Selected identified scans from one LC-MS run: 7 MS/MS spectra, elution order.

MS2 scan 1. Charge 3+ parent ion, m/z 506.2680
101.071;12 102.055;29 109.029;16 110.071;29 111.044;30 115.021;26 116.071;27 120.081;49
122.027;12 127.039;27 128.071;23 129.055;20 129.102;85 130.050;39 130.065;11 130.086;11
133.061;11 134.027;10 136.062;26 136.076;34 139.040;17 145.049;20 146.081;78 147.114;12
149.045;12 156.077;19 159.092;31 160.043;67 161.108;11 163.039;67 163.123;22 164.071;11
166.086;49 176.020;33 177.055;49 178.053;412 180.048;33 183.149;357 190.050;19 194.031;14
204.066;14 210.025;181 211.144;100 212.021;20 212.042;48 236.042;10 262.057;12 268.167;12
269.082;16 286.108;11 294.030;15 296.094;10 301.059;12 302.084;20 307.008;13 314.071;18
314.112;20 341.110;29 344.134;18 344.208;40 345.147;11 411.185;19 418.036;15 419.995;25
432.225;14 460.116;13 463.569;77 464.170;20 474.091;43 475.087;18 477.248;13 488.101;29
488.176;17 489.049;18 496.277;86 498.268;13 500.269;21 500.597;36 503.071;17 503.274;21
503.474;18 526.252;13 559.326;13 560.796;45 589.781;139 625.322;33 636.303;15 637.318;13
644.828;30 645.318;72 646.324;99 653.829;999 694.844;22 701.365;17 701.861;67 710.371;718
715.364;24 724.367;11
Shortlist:
* PLGEEFREGARQK, almost certain
Calculated monoisotopic mass: 1515.7794 Da | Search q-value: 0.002 | Species: Bos taurus | Neutral mass: 1515.782 Da
Marked peaks: 101.071 -> Imm-Q | 102.055 -> Imm-E | 120.081 -> Imm-F | 129.102 -> y1-H2O | 130.086 -> y1-NH3 | 147.114 -> y1 | 183.149 -> a2 | 211.144 -> b2 | 268.167 -> b3 | 496.277 -> y8²⁺ | 500.269 -> precursor-H2O³⁺ | 500.597 -> precursor-NH3³⁺ | 526.252 -> b5 | 559.326 -> y5 | 560.796 -> y9²⁺ | 625.322 -> y10²⁺ | 644.828 -> y11-H2O²⁺ | 645.318 -> y11-NH3²⁺ | 653.829 -> y11²⁺ | 701.365 -> y12-H2O²⁺ | 701.861 -> y12-NH3²⁺ | 710.371 -> y12²⁺

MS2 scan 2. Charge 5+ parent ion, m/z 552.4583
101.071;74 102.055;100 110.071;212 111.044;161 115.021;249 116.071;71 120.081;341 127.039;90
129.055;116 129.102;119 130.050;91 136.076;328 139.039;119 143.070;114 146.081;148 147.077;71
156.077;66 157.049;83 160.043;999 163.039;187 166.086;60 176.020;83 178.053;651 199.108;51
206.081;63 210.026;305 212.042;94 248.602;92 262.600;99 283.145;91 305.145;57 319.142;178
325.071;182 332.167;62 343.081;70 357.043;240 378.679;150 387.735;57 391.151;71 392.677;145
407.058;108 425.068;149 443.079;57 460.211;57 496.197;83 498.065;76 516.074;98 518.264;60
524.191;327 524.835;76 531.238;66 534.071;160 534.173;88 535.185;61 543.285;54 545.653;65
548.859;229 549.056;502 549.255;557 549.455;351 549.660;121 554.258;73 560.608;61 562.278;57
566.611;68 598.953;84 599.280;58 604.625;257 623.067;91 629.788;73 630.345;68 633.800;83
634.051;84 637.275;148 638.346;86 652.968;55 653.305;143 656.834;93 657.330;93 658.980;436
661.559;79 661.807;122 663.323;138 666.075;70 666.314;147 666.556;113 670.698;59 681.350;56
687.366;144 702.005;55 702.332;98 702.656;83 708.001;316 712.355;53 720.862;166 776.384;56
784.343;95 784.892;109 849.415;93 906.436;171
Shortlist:
* PEC[Carbamidomethyl]HLFYNEQQEARGVHTQRMQ, almost certain
Calculated monoisotopic mass: 2757.2500 Da | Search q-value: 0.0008 | Species: Homo sapiens | Neutral mass: 2757.255 Da
Marked peaks: 101.071 -> Imm-Q | 102.055 -> Imm-E | 110.071 -> Imm-H | 120.081 -> Imm-F | 130.050 -> y1-NH3 | 136.076 -> Imm-Y | 147.077 -> y1 | 199.108 -> a2 | 262.600 -> b4²⁺ | 319.142 -> b5²⁺ | 332.167 -> y5²⁺ | 392.677 -> b6²⁺ | 496.197 -> a4 | 524.191 -> b4 | 548.859 -> precursor-H2O⁵⁺ | 549.056 -> precursor-NH3⁵⁺ | 549.255 -> precursor-NH3⁵⁺+i | 549.455 -> precursor-NH3⁵⁺+2i | 549.660 -> precursor-NH3⁵⁺+3i | 562.278 -> y4 | 566.611 -> y14³⁺ | 604.625 -> y15³⁺ | 637.275 -> b5 | 656.834 -> y11²⁺ | 657.330 -> y11²⁺+i | 658.980 -> y16³⁺ | 663.323 -> y5 | 708.001 -> y17³⁺ | 712.355 -> y12-NH3²⁺ | 720.862 -> y12²⁺ | 776.384 -> y13-NH3²⁺ | 784.343 -> b6 | 784.892 -> y13²⁺ | 849.415 -> y14²⁺ | 906.436 -> y15²⁺

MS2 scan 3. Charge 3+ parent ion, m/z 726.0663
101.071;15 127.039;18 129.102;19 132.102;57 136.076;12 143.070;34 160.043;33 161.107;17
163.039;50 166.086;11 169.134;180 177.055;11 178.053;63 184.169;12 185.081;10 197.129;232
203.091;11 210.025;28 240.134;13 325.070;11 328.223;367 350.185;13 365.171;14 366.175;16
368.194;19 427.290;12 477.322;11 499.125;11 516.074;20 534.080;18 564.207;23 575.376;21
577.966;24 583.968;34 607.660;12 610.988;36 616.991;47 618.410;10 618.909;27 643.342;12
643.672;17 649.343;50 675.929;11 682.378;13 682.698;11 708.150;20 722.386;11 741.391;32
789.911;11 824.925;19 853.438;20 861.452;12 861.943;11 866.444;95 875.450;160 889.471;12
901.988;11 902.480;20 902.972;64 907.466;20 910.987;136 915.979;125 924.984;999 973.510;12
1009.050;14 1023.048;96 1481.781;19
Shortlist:
* [Gln->pyro-Glu]-QKQPEKNAGPTARTSATVPVL, highly likely
Calculated monoisotopic mass: 2175.1648 Da | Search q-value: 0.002 | Species: Homo sapiens | Neutral mass: 2175.177 Da
Marked peaks: 101.071 -> Imm-Q | 132.102 -> y1 | 169.134 -> int. VP-CO | 197.129 -> int. VP | 240.134 -> b2 | 328.223 -> y3 | 350.185 -> b3-H2O | 368.194 -> b3 | 427.290 -> y4 | 722.386 -> b6 | 824.925 -> b16²⁺ | 866.444 -> b17-H2O²⁺ | 875.450 -> b17²⁺ | 907.466 -> b8 | 915.979 -> b18-H2O²⁺ | 924.984 -> b18²⁺ | 973.510 -> b19²⁺ | 1023.048 -> b20²⁺

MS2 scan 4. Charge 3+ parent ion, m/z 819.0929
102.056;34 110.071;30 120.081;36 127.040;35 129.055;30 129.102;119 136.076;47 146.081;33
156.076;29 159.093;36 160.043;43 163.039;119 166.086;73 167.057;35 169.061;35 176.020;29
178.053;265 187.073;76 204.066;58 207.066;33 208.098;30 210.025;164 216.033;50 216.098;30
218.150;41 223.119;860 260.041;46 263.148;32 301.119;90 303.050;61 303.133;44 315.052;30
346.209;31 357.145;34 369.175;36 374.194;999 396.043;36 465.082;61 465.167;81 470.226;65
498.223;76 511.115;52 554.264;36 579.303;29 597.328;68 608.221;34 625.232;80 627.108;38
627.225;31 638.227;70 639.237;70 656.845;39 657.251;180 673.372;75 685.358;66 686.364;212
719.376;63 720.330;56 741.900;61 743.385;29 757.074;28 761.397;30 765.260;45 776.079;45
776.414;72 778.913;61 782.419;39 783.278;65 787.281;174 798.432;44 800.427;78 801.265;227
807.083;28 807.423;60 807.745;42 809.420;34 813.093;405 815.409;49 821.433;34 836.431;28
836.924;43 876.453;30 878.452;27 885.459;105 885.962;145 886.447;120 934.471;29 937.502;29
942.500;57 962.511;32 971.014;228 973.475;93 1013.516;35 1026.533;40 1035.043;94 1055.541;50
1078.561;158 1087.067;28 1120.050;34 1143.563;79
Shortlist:
* EGLSQGLVDREKGLSAEPGWQAK, almost certain
Calculated monoisotopic mass: 2454.2503 Da | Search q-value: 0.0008 | Species: Homo sapiens | Neutral mass: 2454.257 Da
Marked peaks: 102.056 -> a1 | 129.102 -> y1-H2O | 159.093 -> Imm-W | 169.061 -> b2-H2O | 187.073 -> b2 | 218.150 -> y2 | 346.209 -> y3 | 369.175 -> b4-H2O | 498.223 -> b5-NH3 | 554.264 -> b6-H2O | 656.845 -> b12²⁺ | 685.358 -> b7 | 686.364 -> y6 | 719.376 -> y20³⁺ | 741.900 -> b14²⁺ | 757.074 -> y21³⁺ | 776.079 -> y22³⁺ | 776.414 -> b15-H2O²⁺ | 778.913 -> y14²⁺ | 813.093 -> precursor-H2O³⁺ | 815.409 -> y7 | 836.431 -> y15²⁺ | 876.453 -> b17-H2O²⁺ | 885.459 -> b17²⁺ | 885.962 -> y16²⁺ | 886.447 -> y8 | 942.500 -> y17²⁺ | 971.014 -> y18²⁺ | 973.475 -> y9 | 1026.533 -> y19-NH3²⁺ | 1035.043 -> y19²⁺ | 1055.541 -> b10 | 1078.561 -> y20²⁺ | 1143.563 -> y11

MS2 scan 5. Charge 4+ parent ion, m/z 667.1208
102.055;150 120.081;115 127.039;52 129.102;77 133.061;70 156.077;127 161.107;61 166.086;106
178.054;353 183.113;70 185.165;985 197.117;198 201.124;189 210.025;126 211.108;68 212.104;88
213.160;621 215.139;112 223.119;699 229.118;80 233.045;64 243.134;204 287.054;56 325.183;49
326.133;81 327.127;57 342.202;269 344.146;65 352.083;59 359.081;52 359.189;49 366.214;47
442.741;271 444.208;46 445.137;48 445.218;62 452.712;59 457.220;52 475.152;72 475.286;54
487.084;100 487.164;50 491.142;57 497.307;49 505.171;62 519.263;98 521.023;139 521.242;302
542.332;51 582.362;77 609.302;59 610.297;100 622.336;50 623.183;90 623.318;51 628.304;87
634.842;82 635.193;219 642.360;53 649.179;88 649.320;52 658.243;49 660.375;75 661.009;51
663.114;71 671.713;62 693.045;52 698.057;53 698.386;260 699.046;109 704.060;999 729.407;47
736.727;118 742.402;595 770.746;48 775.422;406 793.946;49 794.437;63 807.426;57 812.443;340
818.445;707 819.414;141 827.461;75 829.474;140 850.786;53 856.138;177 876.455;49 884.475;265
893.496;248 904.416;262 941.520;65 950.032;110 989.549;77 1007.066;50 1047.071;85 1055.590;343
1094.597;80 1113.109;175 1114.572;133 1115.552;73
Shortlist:
* VLEVDPNIQAVRTQEKEQIKTLN, almost certain
Calculated monoisotopic mass: 2664.4446 Da | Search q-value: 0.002 | Species: Homo sapiens | Neutral mass: 2664.454 Da
Marked peaks: 102.055 -> Imm-E | 133.061 -> y1 | 185.165 -> a2 | 212.104 -> int. PN | 213.160 -> b2 | 215.139 -> int. TL | 229.118 -> y2-NH3 | 243.134 -> int. LE | 326.133 -> int. EVD-H2O | 342.202 -> b3 | 344.146 -> int. EVD | 475.286 -> y4 | 671.713 -> y17³⁺ | 704.060 -> y18³⁺ | 742.402 -> y19³⁺ | 775.422 -> y20³⁺ | 793.946 -> y13²⁺ | 818.445 -> y21³⁺ | 827.461 -> y7-H2O | 829.474 -> y14²⁺ | 856.138 -> y22³⁺ | 884.475 -> y15-H2O²⁺ | 893.496 -> y15²⁺ | 941.520 -> y16-NH3²⁺ | 950.032 -> y16²⁺ | 1007.066 -> y17²⁺ | 1047.071 -> y18-NH3²⁺ | 1055.590 -> y18²⁺ | 1113.109 -> y19²⁺

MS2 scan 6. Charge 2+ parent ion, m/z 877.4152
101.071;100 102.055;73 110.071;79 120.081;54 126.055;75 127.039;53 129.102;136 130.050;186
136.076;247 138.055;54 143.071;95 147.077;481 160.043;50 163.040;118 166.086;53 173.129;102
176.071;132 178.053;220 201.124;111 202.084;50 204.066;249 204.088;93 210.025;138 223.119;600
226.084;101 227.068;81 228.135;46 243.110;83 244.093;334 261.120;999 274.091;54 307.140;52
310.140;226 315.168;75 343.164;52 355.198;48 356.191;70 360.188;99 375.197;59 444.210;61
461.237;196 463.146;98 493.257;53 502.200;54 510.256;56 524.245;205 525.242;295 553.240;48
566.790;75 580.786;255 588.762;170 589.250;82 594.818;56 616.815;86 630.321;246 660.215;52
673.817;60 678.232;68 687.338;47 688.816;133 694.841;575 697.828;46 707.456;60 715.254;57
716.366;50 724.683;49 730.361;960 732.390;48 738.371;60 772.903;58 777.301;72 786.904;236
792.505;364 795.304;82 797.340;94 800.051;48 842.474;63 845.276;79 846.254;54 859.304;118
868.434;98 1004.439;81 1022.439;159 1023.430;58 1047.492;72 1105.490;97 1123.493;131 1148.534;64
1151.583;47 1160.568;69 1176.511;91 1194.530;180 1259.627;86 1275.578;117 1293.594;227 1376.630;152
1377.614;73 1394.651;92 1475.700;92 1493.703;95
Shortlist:
* GGGYGGASGMGGITAVTVNQ, highly likely
Calculated monoisotopic mass: 1752.8101 Da | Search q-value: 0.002 | Species: Homo sapiens | Neutral mass: 1752.816 Da
Marked peaks: 101.071 -> Imm-Q | 130.050 -> y1-NH3 | 136.076 -> Imm-Y | 147.077 -> y1 | 228.135 -> int. GGI | 243.110 -> y2-H2O | 244.093 -> y2-NH3 | 261.120 -> y2 | 315.168 -> int. TVN | 343.164 -> y3-NH3 | 360.188 -> y3 | 444.210 -> y4-NH3 | 461.237 -> y4 | 502.200 -> b7-H2O | 732.390 -> y7 | 777.301 -> b10-H2O | 795.304 -> b10 | 1004.439 -> b13-H2O | 1022.439 -> b13 | 1123.493 -> b14 | 1176.511 -> b15-H2O | 1194.530 -> b15 | 1275.578 -> b16-H2O | 1293.594 -> b16 | 1376.630 -> b17-H2O | 1394.651 -> b17 | 1475.700 -> b18-H2O | 1493.703 -> b18

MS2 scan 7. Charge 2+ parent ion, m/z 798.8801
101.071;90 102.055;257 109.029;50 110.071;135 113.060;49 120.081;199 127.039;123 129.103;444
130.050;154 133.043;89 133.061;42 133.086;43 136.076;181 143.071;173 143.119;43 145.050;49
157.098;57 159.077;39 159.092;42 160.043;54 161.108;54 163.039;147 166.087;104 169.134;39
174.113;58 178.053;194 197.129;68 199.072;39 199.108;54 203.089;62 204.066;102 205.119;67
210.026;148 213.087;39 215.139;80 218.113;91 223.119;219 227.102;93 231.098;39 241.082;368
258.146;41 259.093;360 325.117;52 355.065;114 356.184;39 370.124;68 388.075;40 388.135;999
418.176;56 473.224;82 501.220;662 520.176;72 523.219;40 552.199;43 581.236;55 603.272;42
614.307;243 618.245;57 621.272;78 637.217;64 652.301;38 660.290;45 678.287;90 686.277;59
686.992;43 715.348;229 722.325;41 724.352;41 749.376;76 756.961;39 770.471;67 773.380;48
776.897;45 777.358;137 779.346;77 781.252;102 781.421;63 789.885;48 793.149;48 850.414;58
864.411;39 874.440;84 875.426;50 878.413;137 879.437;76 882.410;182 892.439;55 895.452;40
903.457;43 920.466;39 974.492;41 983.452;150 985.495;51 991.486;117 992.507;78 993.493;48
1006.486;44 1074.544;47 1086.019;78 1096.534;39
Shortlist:
* [Acetyl]-SEEIITPVYC[Carbamidomethyl]TGVS, almost certain
Calculated monoisotopic mass: 1595.7389 Da | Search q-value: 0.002 | Species: Homo sapiens | Neutral mass: 1595.746 Da
Marked peaks: 102.055 -> a1 | 129.103 -> int. GV-CO | 130.050 -> b1 | 133.043 -> Imm-C(cam) | 136.076 -> Imm-Y | 157.098 -> int. GV | 159.077 -> int. TG | 169.134 -> int. PV-CO | 197.129 -> int. PV | 199.108 -> int. TP | 205.119 -> y2 | 215.139 -> int. IT | 231.098 -> a2 | 241.082 -> b2-H2O | 258.146 -> int. TGV | 259.093 -> b2 | 370.124 -> b3-H2O | 388.135 -> b3 | 418.176 -> int. C[Carbamidomethyl]TGV | 473.224 -> a4 | 501.220 -> b4 | 523.219 -> y5 | 614.307 -> b5 | 621.272 -> int. PVYC[Carbamidomethyl]T | 686.277 -> y6 | 715.348 -> b6 | 882.410 -> y8 | 983.452 -> y9 | 1074.544 -> b9 | 1096.534 -> y10

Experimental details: Sample organism: Homo sapiens. Lysates: urea lysis, methanol/chloroform peptide extraction; supernatants acidified. Reduction/alkylation, Oasis HLB SPE. Nano-LC C18 (Poroshell 50 cm), 95 min gradient, Orbitrap Exploris 480 DDA, stepped HCD. The sample: genotype: CPE knockout. Measurement was carried out with no protease digestion. MS instrument: Orbitrap Exploris 480.